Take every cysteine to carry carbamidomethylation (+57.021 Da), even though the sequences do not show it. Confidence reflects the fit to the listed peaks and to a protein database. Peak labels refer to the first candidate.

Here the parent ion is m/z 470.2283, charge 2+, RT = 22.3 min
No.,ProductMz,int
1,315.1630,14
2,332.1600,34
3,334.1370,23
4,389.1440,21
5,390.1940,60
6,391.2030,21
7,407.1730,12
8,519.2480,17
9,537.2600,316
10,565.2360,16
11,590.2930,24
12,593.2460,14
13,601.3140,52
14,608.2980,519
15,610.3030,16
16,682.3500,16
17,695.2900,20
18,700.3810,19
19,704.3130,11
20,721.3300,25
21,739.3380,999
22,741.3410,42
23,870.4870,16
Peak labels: y3-H2O at 315.1630 | b3 at 332.1600 | FGE internal at 334.1370 | y4 at 390.1940 | MAFG internal at 407.1730 | y5-H2O at 519.2480 | y5 at 537.2600 | y6-H2O at 590.2930 | y6 at 608.2980 | y7-H2O at 721.3300 | y7 at 739.3380
Putative peptide: SLMAFGEGK
Reliability: 99%
Mods: none
Intensity explained: 89%
Bond coverage: 4 of 8
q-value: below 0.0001
From protein: Oxidoreductase (PDIGIT_LOCUS6066, A0A9W4UE26)
Protein positions: 344-352
Species: Periconia digitata
Measured neutral mass: 938.442 Da

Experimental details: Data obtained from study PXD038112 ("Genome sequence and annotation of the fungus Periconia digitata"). Sample origin: Periconia digitata. Sample conditions: strain: Y3 (CNCM I-4278); material: mycelium. Protease for the digest: trypsin. Instrument of acquisition: timsTOF Pro.